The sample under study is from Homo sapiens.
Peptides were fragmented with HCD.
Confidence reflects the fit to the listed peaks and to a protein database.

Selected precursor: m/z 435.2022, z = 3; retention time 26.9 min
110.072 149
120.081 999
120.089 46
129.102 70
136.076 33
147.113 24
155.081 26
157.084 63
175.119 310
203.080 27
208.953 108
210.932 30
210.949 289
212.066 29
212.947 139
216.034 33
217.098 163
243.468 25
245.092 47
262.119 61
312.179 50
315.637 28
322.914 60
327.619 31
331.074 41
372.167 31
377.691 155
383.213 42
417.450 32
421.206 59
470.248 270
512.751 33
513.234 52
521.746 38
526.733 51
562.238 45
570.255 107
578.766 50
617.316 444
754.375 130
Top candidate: FNNSSHFSAHR (confidence 99%)
Chemical formula: C56H78N20O17; Precursor mass error: -0.5 ppm; Precursor neutral mass: 1302.585 Da; Order not shown by the fragments: N3-S4
What each peak is: 110.072 = imm(H) | 120.081 = imm(F) | 175.119 = y1+ | 245.092 = b2-NH3+ | 262.119 = b2+ | 312.179 = y2+ | 372.167 = int(SHF) | 377.691 = y6++ | 383.213 = y3+ | 421.206 = y7++ | 470.248 = y4+ | 513.234 = y9-NH3++ | 521.746 = y9++ | 570.255 = y10-NH3++ | 578.766 = y10++ | 617.316 = y5+ | 754.375 = y6+